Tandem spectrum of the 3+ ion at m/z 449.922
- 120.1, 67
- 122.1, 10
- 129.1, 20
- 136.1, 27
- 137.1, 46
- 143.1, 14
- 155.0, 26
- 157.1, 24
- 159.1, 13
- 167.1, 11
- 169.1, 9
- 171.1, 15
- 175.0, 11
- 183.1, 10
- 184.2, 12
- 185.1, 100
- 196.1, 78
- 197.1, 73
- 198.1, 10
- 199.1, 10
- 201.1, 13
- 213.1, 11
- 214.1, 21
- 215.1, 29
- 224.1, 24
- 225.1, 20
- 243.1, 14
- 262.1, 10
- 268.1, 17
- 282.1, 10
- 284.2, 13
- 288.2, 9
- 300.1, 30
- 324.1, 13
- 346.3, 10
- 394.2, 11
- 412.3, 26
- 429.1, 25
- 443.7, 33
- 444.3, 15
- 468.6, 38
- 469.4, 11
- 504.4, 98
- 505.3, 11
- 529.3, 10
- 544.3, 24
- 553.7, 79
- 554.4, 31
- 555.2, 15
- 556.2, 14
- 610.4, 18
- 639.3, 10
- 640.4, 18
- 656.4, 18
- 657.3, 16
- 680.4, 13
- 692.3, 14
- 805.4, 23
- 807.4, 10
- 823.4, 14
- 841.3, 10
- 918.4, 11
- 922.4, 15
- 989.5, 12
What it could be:
- QLVALLR(+10)DEDR(+10) [98%]
Modifications: a heavy SILAC label on R7 and a heavy SILAC label on R11
Formula: C44[13C]12H98N10[15N]8O19
Monoisotopic mass: 1346.7421 Da
Species: Homo sapiens
Matched peaks:
167.1 → y1-H2O
185.1 → y1
214.1 → a2
215.1 → y3 2+
224.1 → b2-H2O
282.1 → y2-H2O
300.1 → y2
324.1 → b3-NH3
412.3 → y6 2+ or b4
429.1 → y3
468.6 → y7 2+
504.4 → y8 2+
544.3 → y4
553.7 → y9 2+
610.4 → y10 2+
823.4 → y6

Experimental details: The sample comes from Homo sapiens. The instrument was Orbitrap Fusion. Fragment tolerance: 0.5 m/z.